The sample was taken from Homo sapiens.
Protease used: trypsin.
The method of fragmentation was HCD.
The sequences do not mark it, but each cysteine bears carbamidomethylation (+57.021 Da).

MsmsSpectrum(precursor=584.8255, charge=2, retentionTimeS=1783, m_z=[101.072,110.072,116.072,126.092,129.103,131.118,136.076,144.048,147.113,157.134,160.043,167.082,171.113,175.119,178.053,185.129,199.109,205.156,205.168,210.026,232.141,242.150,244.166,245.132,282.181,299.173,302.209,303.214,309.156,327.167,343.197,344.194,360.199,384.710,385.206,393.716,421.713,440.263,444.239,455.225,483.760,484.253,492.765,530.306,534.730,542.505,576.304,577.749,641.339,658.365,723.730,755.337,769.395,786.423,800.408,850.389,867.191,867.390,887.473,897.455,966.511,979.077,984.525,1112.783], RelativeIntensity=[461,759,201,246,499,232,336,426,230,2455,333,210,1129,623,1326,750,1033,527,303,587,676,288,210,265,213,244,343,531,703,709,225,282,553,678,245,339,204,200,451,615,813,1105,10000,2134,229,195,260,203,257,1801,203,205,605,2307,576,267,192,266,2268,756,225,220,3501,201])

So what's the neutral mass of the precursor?
Neutral mass = 2 × (m/z − 1.00728) = 1167.636 Da.

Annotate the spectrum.
175.119 y1 +R; 232.141 y2 +G; 360.199 y3 +Q; 530.306 y5 +GL; 658.365 y6 +Q; 786.423 y7 +Q; 393.716 y7^2+; 887.473 y8 +T; 444.239 y8^2+; 984.525 y9 +P; 492.765 y9^2+; 185.129 b2 +AL; 282.181 b3 +P; 641.339 y6-17; 769.395 y7-17; 385.206 y7-17^2+; 966.511 y9-18; 483.760 y9-18^2+; 484.253 y9-17^2+; 157.134 a2; 171.113 internal GL; 199.109 internal PT; 242.150 internal LQ; 299.173 internal QGL; 309.156 internal PTQ-18; 327.167 internal PTQ; 455.225 internal PTQQ; 101.072 imm. Q

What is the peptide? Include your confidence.
ALPTQQGLQGR
Certainty: 99%

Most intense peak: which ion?
mz=492.765; ion=y9^2+; description=the last 9 residues (PTQQGLQGR), charge 2+

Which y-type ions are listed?
y1, y2, y3, y5, y6, y7, y8 and y9.

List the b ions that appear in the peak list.
b2 and b3.

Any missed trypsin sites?
No missed cleavages.